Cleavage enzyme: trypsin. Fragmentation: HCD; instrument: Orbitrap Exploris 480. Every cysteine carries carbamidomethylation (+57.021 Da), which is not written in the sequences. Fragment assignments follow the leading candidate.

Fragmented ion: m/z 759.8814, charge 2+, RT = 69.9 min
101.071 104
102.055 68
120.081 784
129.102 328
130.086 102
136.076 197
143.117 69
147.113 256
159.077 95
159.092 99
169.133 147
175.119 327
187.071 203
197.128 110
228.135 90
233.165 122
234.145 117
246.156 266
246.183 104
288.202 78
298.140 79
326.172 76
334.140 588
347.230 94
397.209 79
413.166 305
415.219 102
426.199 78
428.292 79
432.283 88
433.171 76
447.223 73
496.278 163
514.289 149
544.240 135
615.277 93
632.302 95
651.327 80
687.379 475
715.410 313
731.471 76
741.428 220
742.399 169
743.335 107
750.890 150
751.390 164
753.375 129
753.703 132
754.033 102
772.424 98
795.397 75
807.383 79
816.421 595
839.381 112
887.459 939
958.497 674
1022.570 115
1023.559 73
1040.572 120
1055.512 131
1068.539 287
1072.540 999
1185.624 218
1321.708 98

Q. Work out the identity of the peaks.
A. y1 +R (175.119), y2 +L (288.202), y6 (687.379), y7 +E (816.421), y8 +A (887.459), y9 +A (958.497), y10 +N (1072.540), y11 +L (1185.624), b2 +GE (187.071), b3 +F (334.140), b4 +L (447.223), b6 +NA (632.302), y10-NH3 (1055.512), b5-NH3 (544.240), b6-NH3 (615.277), a2 (159.077), internal LN (228.135), imm E (102.055), imm F (120.081)

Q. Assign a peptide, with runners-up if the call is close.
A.
  GEFLNAAEGNEVLR - very high, 99%

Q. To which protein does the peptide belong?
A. Phosphoglucosamine mutase (HMPREF2531_05034, A0A139KPM8, Bacteroides intestinalis), residues 122 to 135; it is shared, with other genes numbering 2.